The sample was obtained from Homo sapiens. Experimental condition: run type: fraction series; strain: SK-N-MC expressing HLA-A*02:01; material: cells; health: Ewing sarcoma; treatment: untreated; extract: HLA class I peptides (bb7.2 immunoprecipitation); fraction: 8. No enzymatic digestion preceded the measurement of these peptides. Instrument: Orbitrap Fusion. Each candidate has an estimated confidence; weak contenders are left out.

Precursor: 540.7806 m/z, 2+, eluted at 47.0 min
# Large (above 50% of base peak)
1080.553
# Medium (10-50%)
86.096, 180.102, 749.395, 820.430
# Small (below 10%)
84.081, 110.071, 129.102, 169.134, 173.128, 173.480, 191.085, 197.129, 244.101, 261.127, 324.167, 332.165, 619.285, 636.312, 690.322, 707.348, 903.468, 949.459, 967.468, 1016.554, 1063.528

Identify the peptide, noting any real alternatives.
IM(ox)APSRYNI
Confidence: very high, 99%
Next best: none

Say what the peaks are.
749.40: y6, 820.43: y7, 967.47: y8, 261.13: b2, 332.17: b3, 949.46: b8, 903.47: y8-CH4SO, 197.13: b2-CH4SO, 1080.55: prec, 86.10: imm(L/I)

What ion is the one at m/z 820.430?
The m/z 820.430 peak is y7, meaning the last 7 residues (APSRYNI), charge 1+.

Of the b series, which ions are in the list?
b2, b3 and b8.

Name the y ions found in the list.
y6, y7 and y8.